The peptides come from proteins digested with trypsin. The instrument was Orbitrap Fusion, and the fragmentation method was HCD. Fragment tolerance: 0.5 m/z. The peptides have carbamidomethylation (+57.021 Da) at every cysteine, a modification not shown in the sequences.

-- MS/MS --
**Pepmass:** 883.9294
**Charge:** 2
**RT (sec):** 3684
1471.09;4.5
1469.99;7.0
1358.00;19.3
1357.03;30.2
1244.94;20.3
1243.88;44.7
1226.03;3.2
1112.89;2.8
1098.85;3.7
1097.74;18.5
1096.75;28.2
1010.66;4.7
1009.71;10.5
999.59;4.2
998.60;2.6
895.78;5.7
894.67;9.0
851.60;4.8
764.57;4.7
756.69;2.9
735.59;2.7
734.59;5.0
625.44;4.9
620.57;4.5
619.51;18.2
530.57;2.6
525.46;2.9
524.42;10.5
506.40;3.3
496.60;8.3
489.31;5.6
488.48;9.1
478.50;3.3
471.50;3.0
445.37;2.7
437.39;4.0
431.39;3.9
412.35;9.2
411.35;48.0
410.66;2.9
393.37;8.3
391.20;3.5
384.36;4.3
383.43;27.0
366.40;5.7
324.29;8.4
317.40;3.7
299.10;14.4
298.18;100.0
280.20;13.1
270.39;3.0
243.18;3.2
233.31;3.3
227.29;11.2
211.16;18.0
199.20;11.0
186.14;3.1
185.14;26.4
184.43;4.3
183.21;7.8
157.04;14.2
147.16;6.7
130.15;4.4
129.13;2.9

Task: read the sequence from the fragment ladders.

The neutral mass of the precursor (m/z 883.9294, 2+) is 1765.844 Da.

y ladder as read from the C-terminus, with water plus a proton (19.018) as the base:
y1 147.16: +128.14 = K/Q
y3 317.40: +170.24 = a gap (could be A + V, or G + L/I, in either order)
y4 431.39: +113.99 = N
y5 488.48: +57.09 = G
y6 619.51: +131.03 = M
y7 734.59: +115.08 = D
y8 894.67: +160.08 = C(+57.02)
y9 1009.71: +115.04 = D
y10 1096.75: +87.04 = S
y11 1243.88: +147.13 = F
y12 1357.03: +113.15 = L/I
y13 1469.99: +112.96 = L/I
What remains between the final y ion and the whole peptide (MH+)? 296.86 = a gap (could be C(+57.02) + H, in either order)

b ions read from the N-terminal end; the starting point is a proton (1.007):
b2 185.14: +184.13 = a gap (could be A + L/I, or P + S, in either order)
b3 298.18: +113.04 = L/I
b4 411.35: +113.17 = L/I
b5 524.42: +113.07 = L/I

So far the sequence reads <gap 184.13>LLLFSDCDMGN<gap 170.24>(K/Q), with masses in place of the unread parts. Read L as L or I.

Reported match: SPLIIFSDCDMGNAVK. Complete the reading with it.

The gap of 184.13 is SP, calculated 184.085.
The gap of 170.24 is AV, calculated 170.106.
Peptide mass: 1765.838 Da (calculated).

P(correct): 0.99
Fragment ions:
130.15 → y1-NH3
147.16 → y1
157.04 → a2
185.14 → b2
270.39 → a3
280.20 → b3-H2O
298.18 → b3
317.40 → y3
383.43 → a4
393.37 → b4-H2O
411.35 → b4
412.35 → b4+i
431.39 → y4
471.50 → y5-NH3
488.48 → y5
496.60 → a5 or y9-H2O^2
506.40 → b5-H2O
524.42 → b5
525.46 → b5+i
619.51 → y6
620.57 → y6+i
734.59 → y7
894.67 → y8
895.78 → y8+i
1009.71 → y9
1010.66 → y9+i
1096.75 → y10
1097.74 → y10+i
1243.88 → y11
1244.94 → y11+i
1357.03 → y12
1358.00 → y12+i
1469.99 → y13
1471.09 → y13+i